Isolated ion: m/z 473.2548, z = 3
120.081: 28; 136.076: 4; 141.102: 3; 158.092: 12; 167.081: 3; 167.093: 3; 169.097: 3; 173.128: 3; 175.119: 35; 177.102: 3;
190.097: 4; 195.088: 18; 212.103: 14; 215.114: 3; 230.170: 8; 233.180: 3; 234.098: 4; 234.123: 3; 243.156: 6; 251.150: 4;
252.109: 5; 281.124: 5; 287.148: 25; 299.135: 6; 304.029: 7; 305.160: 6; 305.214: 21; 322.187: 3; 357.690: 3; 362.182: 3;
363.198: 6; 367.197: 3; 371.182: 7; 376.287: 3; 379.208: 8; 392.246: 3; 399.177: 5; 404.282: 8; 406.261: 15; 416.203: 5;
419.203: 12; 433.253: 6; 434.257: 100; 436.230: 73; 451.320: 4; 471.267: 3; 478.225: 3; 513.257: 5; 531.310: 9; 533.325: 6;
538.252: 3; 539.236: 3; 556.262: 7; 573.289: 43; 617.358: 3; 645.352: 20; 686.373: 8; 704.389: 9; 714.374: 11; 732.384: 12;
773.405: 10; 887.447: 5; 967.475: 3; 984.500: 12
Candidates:
  (+304.21)-EPNSLHGGFR (prob. 0.99)
PTMs: a TMTpro tag on the N-terminus | Elemental formula: C56[13C]7H97N17[15N]2O18 | Monoisotopic mass: 1416.7435 Da | Precursor error: -0.6 ppm | Intensity explained: 81% | Bonds covered: 9 of 9 | Source protein: Galactose mutarotase (Galm, Q66HG4) | Organism: Rattus norvegicus | Stretches of unproven order: none
Identified fragments:
m/z 120.08: imm. F
m/z 158.09: y1-NH3
m/z 167.09: internal HG-CO
m/z 175.12: y1
m/z 195.09: internal HG
m/z 212.10: internal PN
m/z 251.15: internal LH
m/z 252.11: internal HGG
m/z 281.12: internal PNS-H2O
m/z 287.15: y5²⁺
m/z 299.14: internal PNS
m/z 305.16: y2-NH3
m/z 305.21: whole tag
m/z 322.19: y2
m/z 362.18: y3-NH3
m/z 379.21: y3
m/z 399.18: internal HGGF
m/z 406.26: a1
m/z 419.20: y4-NH3
m/z 434.26: b1
m/z 436.23: y4
m/z 531.31: b2
m/z 556.26: y5-NH3
m/z 573.29: y5
m/z 617.36: a3
m/z 645.35: b3
m/z 686.37: y6
m/z 704.39: a4
m/z 714.37: b4-H2O
m/z 732.38: b4
m/z 773.41: y7
m/z 887.45: y8
m/z 967.48: y9-NH3
m/z 984.50: y9

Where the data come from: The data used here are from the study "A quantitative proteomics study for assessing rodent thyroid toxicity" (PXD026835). This one is from Rattus norvegicus. Sample conditions: strain: Wistar (RjHan:WI), male; material: liver; fraction: 2. The protein sample was treated with trypsin for digestion. Instrument and fragmentation method: Q Exactive HF, HCD.